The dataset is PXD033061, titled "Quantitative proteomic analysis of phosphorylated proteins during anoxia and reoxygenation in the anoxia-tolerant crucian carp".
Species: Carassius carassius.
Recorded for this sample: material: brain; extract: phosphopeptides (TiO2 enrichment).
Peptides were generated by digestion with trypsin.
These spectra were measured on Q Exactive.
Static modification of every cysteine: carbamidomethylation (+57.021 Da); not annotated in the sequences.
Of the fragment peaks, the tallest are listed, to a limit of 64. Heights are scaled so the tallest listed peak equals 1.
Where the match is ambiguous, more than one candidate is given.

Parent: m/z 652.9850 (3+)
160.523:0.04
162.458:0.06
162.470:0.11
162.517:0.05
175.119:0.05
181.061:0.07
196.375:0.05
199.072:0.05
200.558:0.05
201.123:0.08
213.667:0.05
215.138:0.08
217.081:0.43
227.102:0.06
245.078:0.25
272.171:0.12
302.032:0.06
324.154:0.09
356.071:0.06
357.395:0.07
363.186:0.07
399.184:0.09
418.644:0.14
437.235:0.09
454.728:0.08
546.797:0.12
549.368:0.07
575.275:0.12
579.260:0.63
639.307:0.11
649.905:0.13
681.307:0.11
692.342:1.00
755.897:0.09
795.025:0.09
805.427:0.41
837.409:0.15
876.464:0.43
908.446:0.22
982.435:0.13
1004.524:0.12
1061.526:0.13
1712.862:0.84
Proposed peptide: DEPPELSQGQALLSESEK
Confidence: 90%
Elemental formula: C82H133N21O34
Calculated mass: 1955.9324 Da
Precursor error: +0.4 ppm
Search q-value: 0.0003
Protein match: Microtubule-associated protein 1B-like isoform X1 (LOC113066880, A0A6P6ME03)
Precursor neutral mass: 1955.933 Da
Residues whose order the peaks leave open: D1-E2, P3-L6, S7-G9, S14-E15, S16-K18
Matched peaks: 363.186 is y(3); 579.260 is y(5); 692.342 is y(6); 805.427 is y(7); 876.464 is y(8); 1004.524 is y(9); 1712.862 is y(16); 245.078 is b(2); 681.307 is b(6); 217.081 is a(2); 201.123 is LS internal; 227.102 is EP internal; 324.154 is EPP internal; 437.235 is PPEL internal